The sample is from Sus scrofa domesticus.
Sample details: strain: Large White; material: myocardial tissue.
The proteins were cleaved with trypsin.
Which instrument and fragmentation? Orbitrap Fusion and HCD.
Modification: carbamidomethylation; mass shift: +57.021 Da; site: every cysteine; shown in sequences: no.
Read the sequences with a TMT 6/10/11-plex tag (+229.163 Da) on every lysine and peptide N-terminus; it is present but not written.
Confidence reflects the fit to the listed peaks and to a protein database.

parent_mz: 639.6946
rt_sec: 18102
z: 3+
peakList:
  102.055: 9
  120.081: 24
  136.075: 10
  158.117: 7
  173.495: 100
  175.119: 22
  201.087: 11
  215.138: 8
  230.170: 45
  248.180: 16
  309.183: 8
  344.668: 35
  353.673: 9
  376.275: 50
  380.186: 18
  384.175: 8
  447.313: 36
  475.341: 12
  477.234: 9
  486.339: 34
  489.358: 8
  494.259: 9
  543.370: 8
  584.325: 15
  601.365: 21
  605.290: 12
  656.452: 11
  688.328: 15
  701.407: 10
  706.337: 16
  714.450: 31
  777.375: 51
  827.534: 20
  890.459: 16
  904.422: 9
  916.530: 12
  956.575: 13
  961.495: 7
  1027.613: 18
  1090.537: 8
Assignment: SCQTALAEILDVLVR
Posterior probability: 99%
Modifications: only the fixed ones; Elemental formula: C80[13C]4H146N21[15N]O26S; Precursor error: +0.8 ppm; Matched intensity: 44%; Bond coverage: 11 of 14; Protein: Isoleucine--tRNA ligase, mitochondrial (IARS2, A0A0B8RZH4); Order taken from the database: S1-C2, V12-V14
Assignments: {"y_1 +R": 175.119, "y_4 +VLV": 486.339, "y_5 +D": 601.365, "y_6 +L": 714.450, "y_7 +I": 827.534, "y_8 +E": 956.575, "y_9 +A": 1027.613, "b_2 +SC": 477.234, "b_3 +Q": 605.290, "b_4 +T": 706.337, "b_5 +A": 777.375, "b_6 +L": 890.459, "b_7 +A": 961.495, "b_8 +E": 1090.537, "b_4-H2O": 688.328, "imm E": 102.055, "cleaved tag": 230.170}